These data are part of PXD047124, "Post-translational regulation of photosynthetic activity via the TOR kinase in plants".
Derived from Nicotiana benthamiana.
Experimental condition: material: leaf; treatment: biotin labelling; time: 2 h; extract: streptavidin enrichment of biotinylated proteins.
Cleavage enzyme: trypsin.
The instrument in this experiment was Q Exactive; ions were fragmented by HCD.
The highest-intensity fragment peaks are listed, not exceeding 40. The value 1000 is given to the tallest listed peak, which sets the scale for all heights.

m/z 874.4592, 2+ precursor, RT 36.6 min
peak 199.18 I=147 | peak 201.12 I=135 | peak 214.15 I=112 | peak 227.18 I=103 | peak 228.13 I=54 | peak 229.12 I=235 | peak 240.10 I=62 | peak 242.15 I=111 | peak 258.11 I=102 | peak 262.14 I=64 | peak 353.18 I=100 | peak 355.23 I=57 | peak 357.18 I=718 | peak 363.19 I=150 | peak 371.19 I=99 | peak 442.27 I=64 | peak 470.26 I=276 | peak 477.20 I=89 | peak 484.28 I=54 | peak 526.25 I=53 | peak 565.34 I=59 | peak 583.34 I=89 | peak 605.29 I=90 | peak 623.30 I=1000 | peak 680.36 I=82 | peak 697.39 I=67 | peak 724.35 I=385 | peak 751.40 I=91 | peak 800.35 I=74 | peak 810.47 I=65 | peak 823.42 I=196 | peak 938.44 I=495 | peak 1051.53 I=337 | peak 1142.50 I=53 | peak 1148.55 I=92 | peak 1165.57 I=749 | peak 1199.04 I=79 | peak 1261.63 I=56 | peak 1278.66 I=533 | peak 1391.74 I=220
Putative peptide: VEQLLNLDVTPYTDK [0.99]
Mods: none | Molecular formula: C78H126N18O27 | Theoretical neutral mass: 1746.9040 Da | Precursor mass error: -0.1 ppm | Explained intensity: 96% | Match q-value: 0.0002 | Neutral mass: 1746.904 Da
Peak annotations: [(623.30, "y(5)"), (1165.57, "y(10)"), (357.18, "b(3)"), (1278.66, "y(11)"), (938.44, "y(8)"), (724.35, "y(6)"), (1051.53, "y(9)"), (470.26, "b(4)"), (229.12, "b(2)"), (1391.74, "y(12)"), (823.42, "y(7)"), (363.19, "y(3)"), (199.18, "internal LL-CO"), (201.12, "a(2)"), (214.15, "internal QL-CO"), (242.15, "internal QL"), (227.18, "internal LL"), (258.11, "internal EQ"), (353.18, "internal EQL-H2O"), (371.19, "internal EQL"), (1148.55, "y(10)-NH3"), (751.40, "y(13)-H2O 2+"), (605.29, "y(5)-H2O"), (583.34, "b(5)"), (477.20, "internal PYTD"), (680.36, "b(6)-NH3"), (697.39, "b(6)"), (810.47, "b(7)"), (262.14, "y(2)"), (240.10, "internal EQ-H2O"), (565.34, "b(5)-H2O"), (355.23, "internal QLL"), (1261.63, "y(11)-NH3"), (228.13, "internal LN"), (484.28, "internal EQLL"), (526.25, "y(4)")]